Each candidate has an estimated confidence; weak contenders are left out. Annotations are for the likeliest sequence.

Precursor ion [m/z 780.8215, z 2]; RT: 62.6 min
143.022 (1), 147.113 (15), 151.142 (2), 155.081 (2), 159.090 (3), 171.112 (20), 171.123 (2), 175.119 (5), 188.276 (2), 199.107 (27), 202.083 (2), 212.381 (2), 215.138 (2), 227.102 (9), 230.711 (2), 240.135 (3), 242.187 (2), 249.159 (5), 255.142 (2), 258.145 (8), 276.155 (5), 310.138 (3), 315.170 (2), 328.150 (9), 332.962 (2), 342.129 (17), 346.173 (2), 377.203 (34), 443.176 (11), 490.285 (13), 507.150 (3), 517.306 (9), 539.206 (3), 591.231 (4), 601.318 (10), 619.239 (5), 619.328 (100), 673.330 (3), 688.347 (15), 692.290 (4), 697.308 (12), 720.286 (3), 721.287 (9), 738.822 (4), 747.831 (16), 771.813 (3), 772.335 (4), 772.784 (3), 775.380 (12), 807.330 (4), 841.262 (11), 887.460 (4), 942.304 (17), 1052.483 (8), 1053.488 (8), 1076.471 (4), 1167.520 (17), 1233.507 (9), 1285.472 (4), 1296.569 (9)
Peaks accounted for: 147.113 = y1 | 276.155 = y2 | 377.203 = y3 | 490.285 = y4 | 619.328 = y5 | 199.107 = b2 | 328.150 = b3 | 443.176 = b4 | 720.286 = b7 | 942.304 = b9 | 258.145 = y2-H2O | 601.318 = y5-H2O | 721.287 = y13-H2O^2 | 310.138 = b3-H2O | 539.206 = b6-H2O | 171.112 = a2 | 692.290 = a7 | 771.813 = p-H2O^2 | 215.138 = internal-IT | 227.102 = internal-PE | 342.129 = internal-PED | 619.239 = internal-PEDGGY
Sequence: TPEDGGYSC(+31.99)EITEK (probable, 85%)
Mods: dioxidation on C9; Elemental formula: C63H97N15O29S; Monoisotopic mass: 1559.6297 Da; Precursor error: -0.8 ppm; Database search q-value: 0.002; Organism: Rattus norvegicus; Stretches of unproven order: T1-P2, G5-Y7, S8-C9

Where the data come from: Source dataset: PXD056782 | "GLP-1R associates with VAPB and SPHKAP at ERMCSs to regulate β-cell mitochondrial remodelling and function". The sample under study is from Rattus norvegicus. Sample details: material: beta cell line (insulinoma cells); extract: anti-FLAG co-immunoprecipitate, on-bead tryptic digest. The protein sample was treated with trypsin for digestion. The mass spectrometer used was Q Exactive, with HCD as the fragmentation method.